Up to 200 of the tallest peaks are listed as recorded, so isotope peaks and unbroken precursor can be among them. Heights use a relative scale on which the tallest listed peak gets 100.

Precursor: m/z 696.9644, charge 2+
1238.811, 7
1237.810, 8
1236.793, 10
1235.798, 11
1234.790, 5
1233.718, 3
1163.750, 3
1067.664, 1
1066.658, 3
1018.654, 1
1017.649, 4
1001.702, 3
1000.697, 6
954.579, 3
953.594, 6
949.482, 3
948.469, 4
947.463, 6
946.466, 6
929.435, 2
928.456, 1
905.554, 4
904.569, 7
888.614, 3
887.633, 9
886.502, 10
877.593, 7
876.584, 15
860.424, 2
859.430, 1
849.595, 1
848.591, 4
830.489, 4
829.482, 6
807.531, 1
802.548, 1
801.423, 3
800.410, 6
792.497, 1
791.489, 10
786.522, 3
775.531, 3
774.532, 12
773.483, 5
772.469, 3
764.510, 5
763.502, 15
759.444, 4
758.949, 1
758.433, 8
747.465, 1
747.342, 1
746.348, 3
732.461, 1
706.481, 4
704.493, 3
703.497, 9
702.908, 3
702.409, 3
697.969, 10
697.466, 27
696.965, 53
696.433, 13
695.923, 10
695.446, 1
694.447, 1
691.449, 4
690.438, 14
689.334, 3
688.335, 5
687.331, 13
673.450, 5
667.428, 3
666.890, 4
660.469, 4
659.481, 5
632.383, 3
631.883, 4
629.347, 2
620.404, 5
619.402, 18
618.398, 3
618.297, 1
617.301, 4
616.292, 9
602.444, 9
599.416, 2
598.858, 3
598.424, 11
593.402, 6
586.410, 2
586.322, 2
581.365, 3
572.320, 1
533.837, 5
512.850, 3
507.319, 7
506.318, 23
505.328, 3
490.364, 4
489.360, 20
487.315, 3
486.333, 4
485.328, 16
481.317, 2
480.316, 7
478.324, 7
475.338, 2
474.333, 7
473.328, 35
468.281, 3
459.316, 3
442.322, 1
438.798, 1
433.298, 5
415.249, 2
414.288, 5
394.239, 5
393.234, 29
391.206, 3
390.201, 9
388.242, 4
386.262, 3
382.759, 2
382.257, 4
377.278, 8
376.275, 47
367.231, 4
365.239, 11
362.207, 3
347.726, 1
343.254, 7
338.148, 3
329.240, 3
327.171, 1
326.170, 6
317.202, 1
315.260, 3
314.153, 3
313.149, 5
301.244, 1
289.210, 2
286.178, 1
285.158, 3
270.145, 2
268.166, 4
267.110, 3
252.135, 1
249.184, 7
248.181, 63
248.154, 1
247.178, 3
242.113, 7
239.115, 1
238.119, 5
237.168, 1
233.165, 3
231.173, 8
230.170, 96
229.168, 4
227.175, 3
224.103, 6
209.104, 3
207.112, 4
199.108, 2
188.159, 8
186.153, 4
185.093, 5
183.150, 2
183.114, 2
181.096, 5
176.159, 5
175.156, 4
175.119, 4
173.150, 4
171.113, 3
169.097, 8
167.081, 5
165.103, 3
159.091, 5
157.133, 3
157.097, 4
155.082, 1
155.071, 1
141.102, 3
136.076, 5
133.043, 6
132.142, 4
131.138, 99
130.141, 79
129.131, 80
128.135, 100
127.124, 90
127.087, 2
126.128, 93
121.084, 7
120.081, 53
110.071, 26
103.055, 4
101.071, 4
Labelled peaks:
ion	m/z
y1	376.275
y2	489.360
y3	602.444
y4	703.497
y5	774.532
y7	1000.697
b1	393.234
b2	506.318
b3	619.402
b4	690.438
b5	791.489
b6	904.569
b7	1017.649
b5-18	773.483
a1	365.239
a2	478.324
precursor(2+)	696.965
LAT-18 internal	268.166
LAT internal	286.178
Imm-Y	136.076
whole tag	230.170
reporter	126.128
reporter	127.124
reporter	128.135
reporter	129.131
reporter	130.141
reporter	131.138
reporter M+1	132.142
whole tag M+1	231.173
y1 M+1	377.278
b1 M+1	394.239
y2 M+1	490.364
b2 M+1	507.319
b3 M+1	620.404
precursor(2+) M+1	697.466
precursor(2+) M+2	697.969
y5 M+1	775.531
b5 M+1	792.497
y7 M+1	1001.702
b7 M+1	1018.654
Interpretation: [TMT6plex]-YILATLLK[TMT6plex]
Probability correct: 99%
Runners-up: none
Elemental formula: C62[13C]8H119N11[15N]2O15; Calculated mass: 1391.9158 Da; Explained intensity: 55%; Backbone bonds with an ion: 7 of 7; Observed mass: 1391.914 Da; Residues the ladder does not order: none

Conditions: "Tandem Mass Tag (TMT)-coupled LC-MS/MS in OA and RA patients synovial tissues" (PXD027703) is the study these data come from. Sample source (organism): Homo sapiens. Quantitative proteomics comparing synovial tissue from rheumatoid arthritis and osteoarthritis patients undergoing joint replacement. Patient samples were pooled into three groups per disease, TMT-labelled, combined into one multiplex and fractionated by high pH reversed phase; each run is one fraction of the mixed sample. Sample details: run type: fraction series; material: synovial tissue; mixed groups: rheumatoid arthritis pools and osteoarthritis pools; extract: high pH reversed-phase peptide fraction. The protein sample was treated with trypsin for digestion. Peptides were fragmented with HCD and the spectra were recorded on Q Exactive.